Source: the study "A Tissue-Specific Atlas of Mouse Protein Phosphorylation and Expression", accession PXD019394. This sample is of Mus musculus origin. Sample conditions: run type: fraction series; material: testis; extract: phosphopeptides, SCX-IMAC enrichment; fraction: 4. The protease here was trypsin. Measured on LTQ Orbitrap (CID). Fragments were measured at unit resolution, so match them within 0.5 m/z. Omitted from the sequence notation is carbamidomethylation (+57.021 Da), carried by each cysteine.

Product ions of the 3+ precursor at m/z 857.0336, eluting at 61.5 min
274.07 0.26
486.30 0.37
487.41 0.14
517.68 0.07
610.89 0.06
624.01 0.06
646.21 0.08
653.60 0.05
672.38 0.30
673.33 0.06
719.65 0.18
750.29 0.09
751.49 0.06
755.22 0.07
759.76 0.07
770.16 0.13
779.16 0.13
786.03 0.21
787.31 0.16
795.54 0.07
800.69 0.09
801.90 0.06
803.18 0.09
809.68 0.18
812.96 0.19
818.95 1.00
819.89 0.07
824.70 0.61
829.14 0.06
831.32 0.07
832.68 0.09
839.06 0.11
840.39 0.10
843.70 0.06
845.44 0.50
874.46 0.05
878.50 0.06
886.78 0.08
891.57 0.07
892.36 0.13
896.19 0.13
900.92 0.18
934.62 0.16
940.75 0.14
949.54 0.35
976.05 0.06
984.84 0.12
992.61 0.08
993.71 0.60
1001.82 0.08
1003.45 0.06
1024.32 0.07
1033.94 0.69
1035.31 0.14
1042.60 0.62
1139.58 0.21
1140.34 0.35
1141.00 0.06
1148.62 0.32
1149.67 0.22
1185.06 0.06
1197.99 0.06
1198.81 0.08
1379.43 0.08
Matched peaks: 274.07 y2 +VR, 486.30 y4 +PD, 672.38 y5 +W, 517.68 y8^2 +TFN, 1379.43 y11 +DTE, 896.19 y14^2 +S[Phospho]PF, 779.16 b7, 818.95 b14^2, 892.36 b15^2 +F, 949.54 b16^2 +N, 1042.60 b17^2 +W, 1148.62 b19^2 +PD, 719.65 b13-98^2, 770.16 b14-98^2, 809.68 b14-18^2, 843.70 b15-98^2, 993.71 b17-98^2, 1139.58 b19-18^2, 940.75 b16-18^2 or b16-17^2, 824.70 parent-98^3, 487.41 y4+i, 673.33 y5+i
Top candidate: SSARS[Phospho]PLS[Phospho]PFDTETFNWPDVR (confidence 40%); SSARSPLS[Phospho]PFDT[Phospho]ETFNWPDVR (confidence 10%); SSARS[Phospho]PLSPFDT[Phospho]ETFNWPDVR (confidence 10%); SS[Phospho]ARSPLS[Phospho]PFDTETFNWPDVR (confidence 10%)
The site of the modification is ambiguous.
Observed mass: 2568.079 Da